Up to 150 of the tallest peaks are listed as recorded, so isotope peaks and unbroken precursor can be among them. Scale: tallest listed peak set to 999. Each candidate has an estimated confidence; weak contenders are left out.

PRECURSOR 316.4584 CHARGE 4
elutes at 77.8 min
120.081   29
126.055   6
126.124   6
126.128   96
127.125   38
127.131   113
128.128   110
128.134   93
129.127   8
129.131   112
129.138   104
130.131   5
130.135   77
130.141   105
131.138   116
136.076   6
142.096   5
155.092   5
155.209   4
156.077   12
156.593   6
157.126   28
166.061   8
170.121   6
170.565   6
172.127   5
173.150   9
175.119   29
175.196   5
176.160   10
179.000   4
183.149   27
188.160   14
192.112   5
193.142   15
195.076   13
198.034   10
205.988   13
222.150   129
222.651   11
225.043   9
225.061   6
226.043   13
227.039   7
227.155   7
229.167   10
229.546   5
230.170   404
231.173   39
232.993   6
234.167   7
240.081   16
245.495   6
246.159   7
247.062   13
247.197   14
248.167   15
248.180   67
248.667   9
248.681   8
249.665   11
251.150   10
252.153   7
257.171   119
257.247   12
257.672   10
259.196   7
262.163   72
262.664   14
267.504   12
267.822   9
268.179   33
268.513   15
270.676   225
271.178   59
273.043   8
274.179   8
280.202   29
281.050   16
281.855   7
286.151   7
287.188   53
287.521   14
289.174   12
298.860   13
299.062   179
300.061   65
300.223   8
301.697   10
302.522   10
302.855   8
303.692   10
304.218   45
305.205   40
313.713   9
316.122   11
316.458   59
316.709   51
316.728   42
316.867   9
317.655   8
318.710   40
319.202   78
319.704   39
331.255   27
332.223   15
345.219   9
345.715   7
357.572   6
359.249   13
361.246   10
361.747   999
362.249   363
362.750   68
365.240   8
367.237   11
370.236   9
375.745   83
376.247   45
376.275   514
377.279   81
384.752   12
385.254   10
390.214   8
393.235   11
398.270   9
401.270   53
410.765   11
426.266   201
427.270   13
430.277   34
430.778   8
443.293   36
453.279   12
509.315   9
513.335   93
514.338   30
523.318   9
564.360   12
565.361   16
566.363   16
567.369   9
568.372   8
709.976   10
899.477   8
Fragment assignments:
376.275: y1
513.335: y2
257.171: y2++
313.713: y3++
410.765: y5++
274.179: y5+++
287.188: b1
443.293: b2
222.150: b2++
270.676: b3++
319.202: b4++
375.745: b5++
359.249: y1-NH3
426.266: b2-NH3
523.318: b3-NH3
262.163: b3-NH3++
259.196: a1
316.458: prec++++
251.150: internal-LH
230.170: cleaved tag
126.124: tag reporter
126.128: tag reporter
127.125: tag reporter
127.131: tag reporter
128.128: tag reporter
128.134: tag reporter
129.127: tag reporter
129.131: tag reporter
129.138: tag reporter
130.131: tag reporter
130.135: tag reporter
130.141: tag reporter
131.138: tag reporter
222.651: b2++ iso1
231.173: cleaved tag iso1
257.672: y2++ iso1
262.664: b3-NH3++ iso1
271.178: b3++ iso1
316.709: prec++++ iso1
319.704: b4++ iso1
376.247: b5++ iso1
377.279: y1 iso1
427.270: b2-NH3 iso1
514.338: y2 iso1
Candidates, best first:
- [TMT6plex]-GRPPLHK[TMT6plex] | 99%
Formula: C52[13C]8H101N15[15N]2O12
Precursor mass error: +1.6 ppm
Source protein: Cohesin subunit SA-1 (STAG1, Q8WVM7)
Protein positions: 1080-1086
Protein's organism: Homo sapiens
Neutral mass: 1261.804 Da

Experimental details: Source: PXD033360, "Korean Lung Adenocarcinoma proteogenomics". The sample analysed here came from Homo sapiens. Sample details: material: lung tissue; clinical group: never-smoker lung adenocarcinoma without EGFR or ALK alteration; extract: tryptic peptides, high-pH reversed-phase fraction, global proteome; fraction: 14. Proteolytic enzyme: trypsin. Fragmentation by HCD; spectra measured on Q Exactive.